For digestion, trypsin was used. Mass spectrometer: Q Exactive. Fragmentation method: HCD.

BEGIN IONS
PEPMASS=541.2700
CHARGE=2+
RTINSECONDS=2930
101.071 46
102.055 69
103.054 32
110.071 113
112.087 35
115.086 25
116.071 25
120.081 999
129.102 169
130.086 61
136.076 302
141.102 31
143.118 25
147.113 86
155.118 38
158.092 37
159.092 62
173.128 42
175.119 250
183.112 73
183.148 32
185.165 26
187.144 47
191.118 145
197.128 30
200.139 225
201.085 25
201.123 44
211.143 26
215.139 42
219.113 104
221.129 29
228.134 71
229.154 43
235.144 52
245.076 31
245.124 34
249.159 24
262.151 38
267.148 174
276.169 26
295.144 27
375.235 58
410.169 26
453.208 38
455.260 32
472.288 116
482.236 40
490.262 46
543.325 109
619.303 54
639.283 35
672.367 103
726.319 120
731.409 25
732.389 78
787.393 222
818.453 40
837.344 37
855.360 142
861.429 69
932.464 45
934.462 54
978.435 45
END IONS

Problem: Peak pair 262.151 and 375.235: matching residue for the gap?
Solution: The match is leucine or isoleucine (L/I): gap 113.084, residue mass 113.084.

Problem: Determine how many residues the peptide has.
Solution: 9 residues long.

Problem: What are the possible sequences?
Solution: FFDEAPISR - 0.99

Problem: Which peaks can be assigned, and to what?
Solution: 120.08 -> immonium F; 175.12 -> y1+; 787.39 -> y7+; 267.15 -> a2+; 472.29 -> y4+; 543.33 -> y5+; 672.37 -> y6+; 183.11 -> internal IS-H2O; 228.13 -> y4-NH3++; 102.06 -> immonium E; 375.24 -> y3+; 934.46 -> y8+; 201.12 -> internal IS; 173.13 -> internal IS-CO; 262.15 -> y2+; 158.09 -> y1-NH3+; 112.09 -> immonium R-NH3; 245.12 -> y2-NH3+; 183.15 -> internal PI-CO; 455.26 -> y4-NH3+; 245.08 -> internal DE; 295.14 -> b2+; 410.17 -> b3+; 211.14 -> internal PI; 201.09 -> internal EA